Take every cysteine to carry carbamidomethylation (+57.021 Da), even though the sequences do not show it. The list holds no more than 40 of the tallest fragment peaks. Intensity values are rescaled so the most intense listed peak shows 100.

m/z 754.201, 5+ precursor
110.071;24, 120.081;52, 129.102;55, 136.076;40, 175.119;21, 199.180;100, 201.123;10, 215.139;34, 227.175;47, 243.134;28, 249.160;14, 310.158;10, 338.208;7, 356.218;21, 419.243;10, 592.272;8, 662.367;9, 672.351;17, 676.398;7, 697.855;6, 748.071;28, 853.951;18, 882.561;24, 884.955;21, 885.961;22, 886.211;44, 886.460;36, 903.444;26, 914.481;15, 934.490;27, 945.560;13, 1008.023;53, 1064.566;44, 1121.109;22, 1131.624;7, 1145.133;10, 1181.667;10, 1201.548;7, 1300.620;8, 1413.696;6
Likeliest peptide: LLELLGHYQESGSVIIFVDKQEHADGLLKDLMR
P(correct): 90%
Mods: none; Chemical formula: C169H272N44O51S; Calculated monoisotopic mass: 3765.9764 Da; Stretches of unproven order: L4-V14, D19-K20, Q21-H23, A24-D25, G26-L28, K29-D30, L31-M32
What each peak is:
175.119 → y1
419.243 → y3
662.367 → y5
945.560 → y8
1131.624 → y10
884.955 → y15(2+)
934.490 → y16(2+)
1008.023 → y17(2+)
672.351 → y17(3+)
1064.566 → y18(2+)
1121.109 → y19(2+)
227.175 → b2
356.218 → b3
748.071 → b20(3+)
338.208 → b3-H2O
199.180 → a2
215.139 → internal LE-CO
243.134 → internal LE
110.071 → immonium H
120.081 → immonium F
136.076 → immonium Y

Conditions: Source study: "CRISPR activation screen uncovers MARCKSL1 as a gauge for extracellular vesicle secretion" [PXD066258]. The sample under study is from Homo sapiens. The study asks how cells balance plasma membrane budding and late endosome fusion in extracellular vesicle release, following up a CRISPRa screen that identified MARCKSL1 as a regulator of CD63 surface display. These runs are gel bands from TurboID proximity biotinylation pull-downs used to find MARCKSL1 interaction partners in human cells. Enzyme: trypsin. These are HCD spectra.